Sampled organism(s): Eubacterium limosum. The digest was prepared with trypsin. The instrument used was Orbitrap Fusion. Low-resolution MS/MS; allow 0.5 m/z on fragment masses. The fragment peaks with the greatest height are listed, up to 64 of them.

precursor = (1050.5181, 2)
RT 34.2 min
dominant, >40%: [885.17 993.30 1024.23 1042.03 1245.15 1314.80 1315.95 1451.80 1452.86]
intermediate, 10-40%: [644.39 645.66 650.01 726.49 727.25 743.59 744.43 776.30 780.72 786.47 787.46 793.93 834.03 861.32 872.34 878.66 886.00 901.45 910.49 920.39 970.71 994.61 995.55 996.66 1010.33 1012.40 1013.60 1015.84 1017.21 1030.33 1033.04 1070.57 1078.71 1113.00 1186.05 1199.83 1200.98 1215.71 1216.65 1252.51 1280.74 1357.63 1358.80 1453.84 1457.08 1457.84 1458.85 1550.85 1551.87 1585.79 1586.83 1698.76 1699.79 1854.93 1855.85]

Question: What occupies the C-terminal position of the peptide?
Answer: Lysine, i.e. K.

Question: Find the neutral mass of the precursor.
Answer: 2099.022 Da, i.e. (m/z − 1.00728) × 2.

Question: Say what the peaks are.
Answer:
- 644.39: y6
- 726.49: y7-NH3 or y14++
- 743.59: y7
- 744.43: y7 13C
- 776.30: y15++
- 786.47: b7
- 878.66: b17++
- 885.17: y17++
- 901.45: b8
- 993.30: y19++
- 1013.60: y10
- 1199.83: y12
- 1200.98: y12 13C
- 1215.71: b11
- 1216.65: b11 13C
- 1314.80: y13
- 1315.95: y13 13C
- 1357.63: b13
- 1358.80: b13 13C
- 1451.80: y14
- 1452.86: y14 13C
- 1550.85: y15
- 1551.87: y15 13C
- 1585.79: b15
- 1586.83: b15 13C
- 1698.76: b16
- 1699.79: b16 13C
- 1854.93: b18
- 1855.85: b18 13C

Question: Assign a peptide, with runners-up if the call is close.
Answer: DTDSMVHDSVQAAVELGVVK
Posterior probability: 0.99